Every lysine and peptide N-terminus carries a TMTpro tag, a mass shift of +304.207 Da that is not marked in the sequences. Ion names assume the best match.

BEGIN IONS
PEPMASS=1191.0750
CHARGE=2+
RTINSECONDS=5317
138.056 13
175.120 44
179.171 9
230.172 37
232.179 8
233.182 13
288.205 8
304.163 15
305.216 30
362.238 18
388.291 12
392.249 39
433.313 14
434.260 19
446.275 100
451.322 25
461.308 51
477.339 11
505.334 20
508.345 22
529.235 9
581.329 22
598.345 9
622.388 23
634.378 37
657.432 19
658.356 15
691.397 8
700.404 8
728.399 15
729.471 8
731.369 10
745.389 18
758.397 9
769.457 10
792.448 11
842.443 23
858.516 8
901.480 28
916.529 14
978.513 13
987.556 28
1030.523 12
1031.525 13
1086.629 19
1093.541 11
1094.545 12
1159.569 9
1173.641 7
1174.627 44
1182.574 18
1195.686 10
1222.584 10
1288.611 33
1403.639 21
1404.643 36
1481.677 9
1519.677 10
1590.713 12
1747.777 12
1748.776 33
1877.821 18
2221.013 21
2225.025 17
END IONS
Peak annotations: [(175.120, "y_1"), (288.205, "y_2"), (305.216, "cleaved tag"), (392.249, "b_1"), (446.275, "y_4"), (477.339, "a_2"), (505.334, "b_2"), (634.378, "b_3"), (658.356, "y_6"), (691.397, "b_4"), (745.389, "y_7"), (792.448, "b_5"), (901.480, "y_9"), (978.513, "b_7"), (1030.523, "y_10"), (1031.525, "y_10 isotope"), (1093.541, "b_8"), (1094.545, "b_8 isotope"), (1159.569, "y_11"), (1222.584, "b_9"), (1288.611, "y_12"), (1403.639, "y_13"), (1519.677, "b_12-H2O"), (1747.777, "y_17")]
Proposed peptide: SIEGTADDEEEGVSPDSAIR - 99%
Modifications: only the fixed ones; Mass error: +6.4 ppm; Share of listed intensity explained: 42%; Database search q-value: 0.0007; Neutral mass: 2380.135 Da; Residues whose order the peaks leave open: A6-D7, G12-V13, P15-D16, S17-A18

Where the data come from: The sample comes from Mus musculus. The protease here was trypsin. Tandem mass spectra were obtained on Orbitrap Exploris 480 by means of HCD fragmentation.